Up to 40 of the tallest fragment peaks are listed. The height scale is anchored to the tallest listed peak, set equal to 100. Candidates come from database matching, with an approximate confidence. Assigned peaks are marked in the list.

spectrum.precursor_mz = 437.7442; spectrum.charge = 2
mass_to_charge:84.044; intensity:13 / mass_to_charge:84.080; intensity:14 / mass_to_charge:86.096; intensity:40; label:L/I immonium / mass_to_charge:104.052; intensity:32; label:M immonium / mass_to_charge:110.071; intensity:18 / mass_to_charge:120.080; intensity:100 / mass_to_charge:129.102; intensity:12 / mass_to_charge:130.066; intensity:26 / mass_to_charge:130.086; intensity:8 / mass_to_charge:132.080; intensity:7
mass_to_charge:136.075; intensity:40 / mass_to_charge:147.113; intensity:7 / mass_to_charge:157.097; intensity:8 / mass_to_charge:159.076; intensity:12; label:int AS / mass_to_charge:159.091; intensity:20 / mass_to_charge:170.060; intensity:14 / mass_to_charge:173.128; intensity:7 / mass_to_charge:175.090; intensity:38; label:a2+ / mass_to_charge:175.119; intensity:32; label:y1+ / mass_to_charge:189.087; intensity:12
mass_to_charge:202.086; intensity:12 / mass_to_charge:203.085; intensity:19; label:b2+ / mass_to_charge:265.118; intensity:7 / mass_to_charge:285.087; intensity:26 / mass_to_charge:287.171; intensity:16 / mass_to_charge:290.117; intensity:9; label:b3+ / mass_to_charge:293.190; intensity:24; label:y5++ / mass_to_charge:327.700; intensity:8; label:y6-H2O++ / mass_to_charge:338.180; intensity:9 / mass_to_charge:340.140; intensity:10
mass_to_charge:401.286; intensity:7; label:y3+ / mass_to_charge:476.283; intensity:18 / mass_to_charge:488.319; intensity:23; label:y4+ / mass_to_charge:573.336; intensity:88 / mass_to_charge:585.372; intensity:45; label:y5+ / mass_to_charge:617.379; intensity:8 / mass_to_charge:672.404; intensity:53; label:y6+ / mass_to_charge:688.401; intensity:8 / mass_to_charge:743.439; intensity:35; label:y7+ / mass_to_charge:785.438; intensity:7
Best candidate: MASPSILR
Chance of being right: 0.99
Mods: none | Elemental formula: C37H67N11O11S | Error: -0.4 ppm | Intensity explained: 42% | Backbone bonds with an ion: 6 of 7 | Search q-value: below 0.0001 | Source protein: Bacterial surface antigen (D15) domain-containing protein (TGME49_205570, A0A125YGM2) | Measured neutral mass: 873.474 Da

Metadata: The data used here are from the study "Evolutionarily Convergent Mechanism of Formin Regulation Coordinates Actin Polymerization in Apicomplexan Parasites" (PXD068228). Taxon: Toxoplasma gondii ME49. Recorded for this sample: strain: ME49; extract: in-gel tryptic digest. Proteins were cut into peptides with trypsin. Note that the instrument was Orbitrap Eclipse.